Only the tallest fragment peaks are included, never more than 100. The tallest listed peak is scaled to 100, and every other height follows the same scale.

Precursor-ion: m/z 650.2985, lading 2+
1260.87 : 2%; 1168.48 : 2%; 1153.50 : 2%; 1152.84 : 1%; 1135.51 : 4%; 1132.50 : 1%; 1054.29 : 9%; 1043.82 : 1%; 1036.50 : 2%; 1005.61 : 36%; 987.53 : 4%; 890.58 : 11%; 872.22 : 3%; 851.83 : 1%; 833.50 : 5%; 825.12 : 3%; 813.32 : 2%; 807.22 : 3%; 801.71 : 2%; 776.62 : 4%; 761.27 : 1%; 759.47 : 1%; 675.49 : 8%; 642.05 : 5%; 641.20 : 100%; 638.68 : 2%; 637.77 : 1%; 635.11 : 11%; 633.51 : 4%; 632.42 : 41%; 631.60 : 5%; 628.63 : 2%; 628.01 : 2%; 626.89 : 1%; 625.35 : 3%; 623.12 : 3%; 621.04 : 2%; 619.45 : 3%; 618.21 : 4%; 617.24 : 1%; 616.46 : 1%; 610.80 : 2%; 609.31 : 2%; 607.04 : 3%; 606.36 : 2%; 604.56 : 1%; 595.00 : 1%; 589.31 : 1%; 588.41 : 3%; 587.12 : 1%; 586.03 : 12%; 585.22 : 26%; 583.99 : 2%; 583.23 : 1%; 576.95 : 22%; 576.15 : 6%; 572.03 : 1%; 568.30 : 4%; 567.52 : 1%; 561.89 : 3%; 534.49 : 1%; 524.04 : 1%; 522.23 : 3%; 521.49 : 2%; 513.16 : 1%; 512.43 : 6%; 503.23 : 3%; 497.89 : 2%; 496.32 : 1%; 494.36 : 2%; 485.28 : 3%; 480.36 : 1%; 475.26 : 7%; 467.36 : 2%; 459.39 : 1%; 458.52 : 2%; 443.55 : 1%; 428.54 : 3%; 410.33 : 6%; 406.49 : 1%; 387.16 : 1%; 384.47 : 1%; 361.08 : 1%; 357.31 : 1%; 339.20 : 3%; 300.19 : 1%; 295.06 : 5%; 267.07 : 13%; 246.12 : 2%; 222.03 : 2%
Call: MYDGGTSINDVK (prob. 99%)
Chemical formula: C54H86N14O21S | Precursor mass error: +0.9 ppm | Bond coverage: 9 of 11 | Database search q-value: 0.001 | Organism: Rhizobium johnstonii
Annotation: 246.12 [y2]; 475.26 [y4]; 588.41 [y5]; 675.49 [y6]; 776.62 [y7]; 833.50 [y8]; 890.58 [y9]; 1005.61 [y10]; 585.22 [y11++]; 295.06 [b2]; 410.33 [b3]; 625.35 [b6]; 1054.29 [b10]; 987.53 [y10-H2O]; 1135.51 [b11-H2O]; 267.07 [a2]; 641.20 [precursor-H2O++]; 589.31 [y5 M+1]

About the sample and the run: The specimen is from Rhizobium johnstonii 3841. Experimental condition: strain: 3841; material: bacterial cells (nodule bacteroids mixed with free-living cells); mix: unlabelled pea nodule bacteroids vs 15N-labelled free-living cells (AMS with succinate). The sample was digested using trypsin. Data were collected with CID fragmentation on LTQ Orbitrap. Fragments were measured at unit resolution, so match them within 0.5 m/z.